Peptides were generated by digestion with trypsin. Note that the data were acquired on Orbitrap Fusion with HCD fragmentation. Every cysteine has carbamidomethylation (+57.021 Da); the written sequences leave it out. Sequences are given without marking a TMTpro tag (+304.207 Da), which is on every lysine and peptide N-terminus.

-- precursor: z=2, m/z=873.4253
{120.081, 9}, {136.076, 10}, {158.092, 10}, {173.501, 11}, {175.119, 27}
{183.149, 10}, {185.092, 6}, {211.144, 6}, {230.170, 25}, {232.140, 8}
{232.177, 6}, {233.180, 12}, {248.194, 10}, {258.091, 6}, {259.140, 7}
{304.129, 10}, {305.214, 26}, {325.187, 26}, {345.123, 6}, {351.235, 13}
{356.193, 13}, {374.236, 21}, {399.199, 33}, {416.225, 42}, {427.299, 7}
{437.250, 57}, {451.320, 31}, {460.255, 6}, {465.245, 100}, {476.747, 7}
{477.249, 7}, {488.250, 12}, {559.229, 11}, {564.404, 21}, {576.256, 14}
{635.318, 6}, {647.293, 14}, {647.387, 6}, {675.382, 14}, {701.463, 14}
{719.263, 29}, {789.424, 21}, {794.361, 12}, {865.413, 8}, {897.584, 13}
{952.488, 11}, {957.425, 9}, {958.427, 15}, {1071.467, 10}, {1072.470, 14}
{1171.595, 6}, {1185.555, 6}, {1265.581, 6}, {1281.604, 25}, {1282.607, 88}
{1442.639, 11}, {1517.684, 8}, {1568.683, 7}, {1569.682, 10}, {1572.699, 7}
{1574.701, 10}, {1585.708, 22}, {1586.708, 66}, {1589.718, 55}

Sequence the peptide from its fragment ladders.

The neutral mass of the precursor (m/z 873.4253, 2+) is 1744.836 Da.

y ions read from the C-terminal end; the starting point is water plus a proton (19.018):
y1 175.119: +156.101 = R
y2 232.140: +57.021 = G
y4 416.225: +184.085 = a gap that could be P + S
y5 576.256: +160.031 = C(+57.02)
y6 647.293: +71.037 = A
y7 794.361: +147.068 = F
y8 957.425: +163.064 = Y
y9 1071.467: +114.042 = N
y11 1281.604: +210.137 = a gap that could be L/I + P
Delta mass, final y ion to intact peptide (MH+): 464.24 = C(+57.02) with the terminal +304.21

b ladder as read from the N-terminus, with a proton (1.007) as the base:
b1 465.245: +464.238 = C(+57.02) with the terminal +304.21
b3 675.382: +210.137 = a gap that could be L/I + P
b4 789.424: +114.042 = N
b5 952.488: +163.064 = Y

From these steps alone: C(210.137 Da)NYFAC(184.085 Da)GR.

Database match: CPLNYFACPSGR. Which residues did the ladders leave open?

The gap of 210.137 is PL, calculated 210.137.
The gap of 184.085 is PS, calculated 184.085.
Peptide mass: 1744.835 Da (calculated).

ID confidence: 99%
Annotation:
| m/z | ion |
|---|---|
| 120.081 | imm(F) |
| 136.076 | imm(Y) |
| 158.092 | y1-17 |
| 175.119 | y1 |
| 232.140 | y2 |
| 305.214 | whole tag |
| 325.187 | internal PLN |
| 345.123 | internal CPS |
| 399.199 | y4-17 |
| 416.225 | y4 |
| 437.250 | a1 |
| 465.245 | b1 |
| 488.250 | internal PLNY |
| 559.229 | y5-17 |
| 576.256 | y5 |
| 635.318 | internal PLNYF |
| 647.293 | y6 |
| 647.387 | a3 |
| 675.382 | b3 |
| 789.424 | b4 |
| 794.361 | y7 |
| 952.488 | b5 |
| 957.425 | y8 |
| 1071.467 | y9 |
| 1281.604 | y11 |